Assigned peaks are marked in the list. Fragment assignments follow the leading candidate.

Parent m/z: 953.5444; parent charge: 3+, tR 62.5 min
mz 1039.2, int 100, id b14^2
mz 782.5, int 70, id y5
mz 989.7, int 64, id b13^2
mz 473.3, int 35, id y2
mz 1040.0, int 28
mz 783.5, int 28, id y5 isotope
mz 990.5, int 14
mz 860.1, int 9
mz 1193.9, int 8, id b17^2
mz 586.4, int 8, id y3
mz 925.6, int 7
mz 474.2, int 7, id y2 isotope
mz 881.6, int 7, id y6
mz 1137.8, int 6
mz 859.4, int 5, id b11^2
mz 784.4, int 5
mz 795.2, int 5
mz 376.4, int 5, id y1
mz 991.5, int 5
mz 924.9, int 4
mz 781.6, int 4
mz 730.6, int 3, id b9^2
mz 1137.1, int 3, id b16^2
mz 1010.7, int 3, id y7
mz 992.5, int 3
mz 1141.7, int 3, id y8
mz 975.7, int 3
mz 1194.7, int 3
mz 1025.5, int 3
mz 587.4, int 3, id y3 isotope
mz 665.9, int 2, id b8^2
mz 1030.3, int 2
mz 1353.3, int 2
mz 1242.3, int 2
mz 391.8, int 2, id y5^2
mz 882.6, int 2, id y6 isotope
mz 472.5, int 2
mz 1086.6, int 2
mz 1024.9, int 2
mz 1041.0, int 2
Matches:
#1 (+229.16)-FVASK(+229.16)PLEEEEMEVPVLPK(+229.16): 99%
Elemental formula: C123[13C]12H219N24[15N]3O37S
Monoisotopic mass: 2857.6120 Da
Error: -0.2 ppm
Protein's organism: Homo sapiens
Observed mass: 2857.611 Da

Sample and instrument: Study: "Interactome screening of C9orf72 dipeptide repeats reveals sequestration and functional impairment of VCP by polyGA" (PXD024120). Biological source: Homo sapiens. Sample conditions: strain: HEK293T; material: cells; extract: streptavidin pull-down of biotinylated proteins; mixed conditions: BioID2 alone, BioID2-polyGP, -polyGA, -polyPA, -polyGR, -polyPR, pools. Enzyme: trypsin. Run on Orbitrap Fusion Lumos, fragmented with CID. MS2 resolution: low (0.5 m/z tolerance).